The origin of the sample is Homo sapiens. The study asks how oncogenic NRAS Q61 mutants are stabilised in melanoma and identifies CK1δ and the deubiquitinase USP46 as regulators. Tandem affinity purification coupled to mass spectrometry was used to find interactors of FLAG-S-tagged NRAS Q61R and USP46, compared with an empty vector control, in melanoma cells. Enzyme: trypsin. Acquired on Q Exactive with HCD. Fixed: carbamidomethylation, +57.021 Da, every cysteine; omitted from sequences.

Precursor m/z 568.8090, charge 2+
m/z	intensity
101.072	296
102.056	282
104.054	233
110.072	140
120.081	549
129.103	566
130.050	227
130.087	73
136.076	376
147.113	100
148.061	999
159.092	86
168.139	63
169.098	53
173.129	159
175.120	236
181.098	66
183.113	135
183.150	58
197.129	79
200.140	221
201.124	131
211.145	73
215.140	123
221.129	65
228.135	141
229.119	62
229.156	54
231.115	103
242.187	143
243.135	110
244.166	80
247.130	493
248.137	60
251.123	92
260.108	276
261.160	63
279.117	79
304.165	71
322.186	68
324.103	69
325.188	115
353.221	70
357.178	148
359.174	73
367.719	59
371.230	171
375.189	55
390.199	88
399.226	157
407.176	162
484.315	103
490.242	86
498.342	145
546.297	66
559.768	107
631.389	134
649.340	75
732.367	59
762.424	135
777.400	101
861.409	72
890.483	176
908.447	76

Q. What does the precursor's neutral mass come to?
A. By the relation M = (m/z − 1.00728) × 2, M is 1135.603 Da.

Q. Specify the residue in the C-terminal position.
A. Residue: glutamate (E).

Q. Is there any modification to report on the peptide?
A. No reportable modification.

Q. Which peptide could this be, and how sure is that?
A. {"LKEIFMQVE": "99%"}

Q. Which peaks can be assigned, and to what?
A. 148.061 is y1; 247.130 is y2; 375.189 is y3; 242.187 is b2; 371.230 is b3; 484.315 is b4; 631.389 is b5; 762.424 is b6; 890.483 is b7; 130.050 is y1-H2O; 229.119 is y2-H2O; 357.178 is y3-H2O; 353.221 is b3-H2O; 359.174 is int(MQV); 407.176 is int(FMQ); 101.072 is immonium Q; 102.056 is immonium E; 104.054 is immonium M; 120.081 is immonium F

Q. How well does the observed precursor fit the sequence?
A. That is an error of +7.7 ppm, since the calculated m/z is 568.8046.